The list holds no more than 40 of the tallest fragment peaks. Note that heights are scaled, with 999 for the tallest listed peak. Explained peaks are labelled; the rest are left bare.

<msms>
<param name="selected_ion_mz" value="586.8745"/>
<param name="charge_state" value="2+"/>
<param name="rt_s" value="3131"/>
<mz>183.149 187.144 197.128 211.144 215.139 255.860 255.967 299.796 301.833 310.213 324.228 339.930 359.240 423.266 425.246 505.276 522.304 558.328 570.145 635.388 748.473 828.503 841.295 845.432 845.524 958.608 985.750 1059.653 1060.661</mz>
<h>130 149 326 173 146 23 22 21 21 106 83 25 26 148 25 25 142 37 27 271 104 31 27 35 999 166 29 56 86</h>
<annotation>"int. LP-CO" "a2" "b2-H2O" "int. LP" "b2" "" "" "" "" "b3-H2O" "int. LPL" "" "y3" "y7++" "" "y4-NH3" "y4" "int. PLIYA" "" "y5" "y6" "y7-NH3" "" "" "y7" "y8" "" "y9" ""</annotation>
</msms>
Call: ITLPLIYALR
Confidence: very strong, 99%
PTMs: none
Chemical formula: C57H97N13O13
Calculated mass: 1171.7329 Da
Error: +1.3 ppm
Share of listed intensity explained: 90%
Cleavages seen: 7 of 9
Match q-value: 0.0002
Protein: Polyprenyl synthetase (CT1206, Q8KD49)
Protein's organism: Chlorobaculum tepidum
Observed mass: 1171.734 Da
Stretches of unproven order: A8-R10

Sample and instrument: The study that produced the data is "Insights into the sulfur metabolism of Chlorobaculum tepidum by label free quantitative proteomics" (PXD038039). Sample organism: Chlorobaculum tepidum TLS. Sample details: material: extracellular sulfur globules; time: 40 hours post incubation. Enzymatic digestion was performed using trypsin. For these spectra the fragmentation method was HCD.